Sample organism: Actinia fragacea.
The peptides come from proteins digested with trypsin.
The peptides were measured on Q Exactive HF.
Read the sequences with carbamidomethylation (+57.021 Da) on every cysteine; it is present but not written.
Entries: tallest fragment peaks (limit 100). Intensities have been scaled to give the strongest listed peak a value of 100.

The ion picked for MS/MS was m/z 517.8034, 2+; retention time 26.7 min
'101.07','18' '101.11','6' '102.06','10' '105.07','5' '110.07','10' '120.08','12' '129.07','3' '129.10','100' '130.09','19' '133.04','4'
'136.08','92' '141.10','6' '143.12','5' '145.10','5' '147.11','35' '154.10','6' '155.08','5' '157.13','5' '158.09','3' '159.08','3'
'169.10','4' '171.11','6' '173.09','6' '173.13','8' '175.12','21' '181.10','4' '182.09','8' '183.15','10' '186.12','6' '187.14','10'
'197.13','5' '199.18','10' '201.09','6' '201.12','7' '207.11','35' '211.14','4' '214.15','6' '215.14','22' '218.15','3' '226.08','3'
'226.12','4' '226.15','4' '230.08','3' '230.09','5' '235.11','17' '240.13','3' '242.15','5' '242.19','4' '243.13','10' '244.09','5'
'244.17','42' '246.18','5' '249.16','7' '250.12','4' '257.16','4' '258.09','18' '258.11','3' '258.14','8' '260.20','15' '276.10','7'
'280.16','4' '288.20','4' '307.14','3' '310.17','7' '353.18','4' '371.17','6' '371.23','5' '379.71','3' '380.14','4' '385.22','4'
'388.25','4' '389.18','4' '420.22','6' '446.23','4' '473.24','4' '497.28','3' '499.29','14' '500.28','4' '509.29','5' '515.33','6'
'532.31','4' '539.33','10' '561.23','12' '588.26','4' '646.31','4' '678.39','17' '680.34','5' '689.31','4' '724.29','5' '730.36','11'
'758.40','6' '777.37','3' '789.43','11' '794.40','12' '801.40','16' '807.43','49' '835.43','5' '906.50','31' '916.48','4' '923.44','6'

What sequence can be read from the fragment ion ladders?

Precursor (2+) at m/z 517.8034: neutral mass 1033.592 Da.

y series (read from the C-terminus; start 19.018, water plus a proton):
y1 175.12: +156.10 = R
y2 288.20: +113.08 = L/I
y4 515.33: +227.13 = a mass that would fit A + R, or L/I + N, or Q + V
y5 678.39: +163.06 = Y
y6 807.43: +129.04 = E
y7 906.50: +99.07 = V
Remainder from the last y ion to MH+: 128.10 = K

So far the sequence reads KVEY[227.13 Da]LR, with masses in place of the unread parts. Read L as L or I.

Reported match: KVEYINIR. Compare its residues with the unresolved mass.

227.13: IN, 227.127 by calculation
Whole peptide: calculated 1033.592 Da, measured 1033.592.

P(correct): 0.99
Assigned peaks: 136.08 is Imm-Y, 807.43 is y6, 906.50 is y7, 175.12 is y1, 678.39 is y5, 789.43 is y6-H2O, 102.06 is Imm-E, 515.33 is y4, 101.11 is a1, 509.29 is parent-NH3++, 385.22 is y3-NH3, 211.14 is b2-NH3, 288.20 is y2, 158.09 is y1-NH3